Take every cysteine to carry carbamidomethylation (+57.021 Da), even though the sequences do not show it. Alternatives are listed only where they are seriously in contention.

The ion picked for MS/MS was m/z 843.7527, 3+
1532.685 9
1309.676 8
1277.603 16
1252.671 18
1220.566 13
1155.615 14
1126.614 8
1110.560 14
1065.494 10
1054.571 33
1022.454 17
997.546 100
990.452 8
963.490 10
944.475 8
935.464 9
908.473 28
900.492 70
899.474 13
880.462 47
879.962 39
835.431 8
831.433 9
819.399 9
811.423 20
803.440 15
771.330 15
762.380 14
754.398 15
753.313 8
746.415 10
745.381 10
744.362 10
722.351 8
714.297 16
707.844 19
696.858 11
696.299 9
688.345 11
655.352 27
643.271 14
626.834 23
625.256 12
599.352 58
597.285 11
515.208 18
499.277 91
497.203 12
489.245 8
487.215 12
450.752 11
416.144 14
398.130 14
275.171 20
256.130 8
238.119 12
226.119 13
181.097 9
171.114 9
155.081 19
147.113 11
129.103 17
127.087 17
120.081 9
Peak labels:
y1 +K: 147.113
y3 +GA: 275.171
y7: 599.352
y8 +F: 746.415
y9 +G: 803.440
y10 +P: 900.492
y10++: 450.752
y11 +P: 997.546
y11++: 499.277
y12 +G: 1054.571
y13 +T: 1155.615
y14 +P: 1252.671
y14++: 626.834
y15 +G: 1309.676
y15++: 655.352
y17++ +PT: 754.398
y19++ +PG: 831.433
y20++ +P: 879.962
y21++ +G: 908.473
b5: 416.144
b6 +V: 515.208
b8 +GA: 643.271
b9 +A: 714.297
b10 +G: 771.330
b13 +PPG: 1022.454
b15 +PT: 1220.566
b19: 1532.685
y1-H2O: 129.103
y16-H2O++: 696.858
y17-H2O++: 745.381
y21-H2O++: 899.474
y22-NH3++: 935.464
b5-H2O: 398.130
b6-H2O: 497.203
b8-H2O: 625.256
b9-H2O: 696.299
b10-H2O: 753.313
a6: 487.215
internal-GP-CO: 127.087
internal-GP: 155.081
internal-AV: 171.114
internal-AGP: 226.119
internal-GPT-H2O: 238.119
internal-GPT: 256.130
F immonium: 120.081
y20++ isotope: 880.462
ID: GN(deam)DGAVGAAGPPGPTGPTGPPGFPGAVGAK (confidence 0.95)
Formula: C111H169N31O37
Share of listed intensity explained: 83%
Protein match: Collagen alpha-1(I) chain (Col1a1, P11087)
Location: 312-341
Protein's organism: Mus musculus
Neutral mass: 2528.236 Da

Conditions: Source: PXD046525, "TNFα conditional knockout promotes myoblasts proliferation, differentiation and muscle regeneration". Derived from Mus musculus. Sample conditions: material: primary myoblasts; genotype: floxed control (Tnf flox); time: 2 days differentiation; extract: nuclear protein fraction. The sample was digested using trypsin. Peptides were fragmented with HCD and the spectra were recorded on Orbitrap Exploris 480.